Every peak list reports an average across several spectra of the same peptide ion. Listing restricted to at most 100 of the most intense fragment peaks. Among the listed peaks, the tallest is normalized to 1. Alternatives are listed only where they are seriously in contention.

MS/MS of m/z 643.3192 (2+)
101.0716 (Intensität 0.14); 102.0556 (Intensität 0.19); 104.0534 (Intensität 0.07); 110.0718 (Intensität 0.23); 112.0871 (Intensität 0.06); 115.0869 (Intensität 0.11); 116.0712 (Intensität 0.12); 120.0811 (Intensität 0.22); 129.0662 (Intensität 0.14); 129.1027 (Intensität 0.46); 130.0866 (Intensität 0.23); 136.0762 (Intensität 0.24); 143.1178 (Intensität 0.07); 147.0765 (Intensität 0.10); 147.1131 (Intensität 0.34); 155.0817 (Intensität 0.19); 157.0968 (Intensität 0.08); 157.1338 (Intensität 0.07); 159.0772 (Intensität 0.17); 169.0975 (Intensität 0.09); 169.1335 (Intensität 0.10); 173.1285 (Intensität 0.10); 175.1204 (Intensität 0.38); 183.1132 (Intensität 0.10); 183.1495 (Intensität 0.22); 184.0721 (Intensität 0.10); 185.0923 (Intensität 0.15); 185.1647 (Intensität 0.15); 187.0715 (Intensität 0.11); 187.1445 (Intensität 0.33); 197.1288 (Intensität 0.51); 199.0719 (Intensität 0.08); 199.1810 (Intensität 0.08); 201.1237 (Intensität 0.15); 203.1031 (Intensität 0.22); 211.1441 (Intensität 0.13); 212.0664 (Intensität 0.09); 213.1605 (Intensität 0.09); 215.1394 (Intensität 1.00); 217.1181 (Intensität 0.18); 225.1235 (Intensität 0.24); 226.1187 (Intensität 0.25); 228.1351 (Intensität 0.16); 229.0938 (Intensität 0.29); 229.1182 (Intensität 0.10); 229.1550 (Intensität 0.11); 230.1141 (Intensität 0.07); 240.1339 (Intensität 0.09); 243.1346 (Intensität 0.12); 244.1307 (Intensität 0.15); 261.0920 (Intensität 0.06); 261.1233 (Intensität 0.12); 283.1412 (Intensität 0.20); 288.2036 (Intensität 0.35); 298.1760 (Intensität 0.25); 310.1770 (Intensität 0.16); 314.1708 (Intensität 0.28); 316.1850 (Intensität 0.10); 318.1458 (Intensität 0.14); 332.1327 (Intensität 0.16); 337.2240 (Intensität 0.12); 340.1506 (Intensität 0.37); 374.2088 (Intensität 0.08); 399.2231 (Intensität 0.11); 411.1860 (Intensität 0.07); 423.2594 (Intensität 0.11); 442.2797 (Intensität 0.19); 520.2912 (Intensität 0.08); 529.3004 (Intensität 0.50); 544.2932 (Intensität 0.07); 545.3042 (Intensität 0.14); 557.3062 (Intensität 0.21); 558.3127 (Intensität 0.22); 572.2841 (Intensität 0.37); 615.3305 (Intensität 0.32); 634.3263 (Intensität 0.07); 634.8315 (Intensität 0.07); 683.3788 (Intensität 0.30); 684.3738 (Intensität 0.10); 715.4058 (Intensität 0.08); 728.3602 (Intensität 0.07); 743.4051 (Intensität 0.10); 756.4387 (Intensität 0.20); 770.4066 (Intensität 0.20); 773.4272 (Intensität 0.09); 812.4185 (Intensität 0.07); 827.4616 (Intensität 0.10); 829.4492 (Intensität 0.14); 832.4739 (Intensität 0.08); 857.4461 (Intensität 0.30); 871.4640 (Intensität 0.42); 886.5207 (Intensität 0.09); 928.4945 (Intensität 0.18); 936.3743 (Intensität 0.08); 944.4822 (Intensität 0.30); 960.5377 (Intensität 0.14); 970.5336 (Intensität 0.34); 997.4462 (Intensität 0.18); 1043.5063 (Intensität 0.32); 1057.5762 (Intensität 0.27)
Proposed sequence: EIDASSPYLYK (confident, 99%)
PTMs: none
Monoisotopic mass: 1284.6238 Da
Explained intensity: 27%
Stretches of unproven order: E1-I2, D3-A4, P7-Y8
Identified fragments:
m/z 102.06: a1
m/z 129.10: y1-H2O
m/z 130.09: y1-NH3
m/z 136.08: immonium Y
m/z 147.11: y1
m/z 215.14: a2
m/z 225.12: b2-H2O
m/z 243.13: b2
m/z 310.18: y2
m/z 340.15: b3-H2O
m/z 374.21: internal PYL
m/z 411.19: b4-H2O
m/z 423.26: y3
m/z 683.38: y5
m/z 684.37: y5 13C
m/z 770.41: y6
m/z 857.45: y7
m/z 1043.51: y9

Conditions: In terms of species, the sample is from Escherichia coli. Tandem mass spectra were obtained by HCD.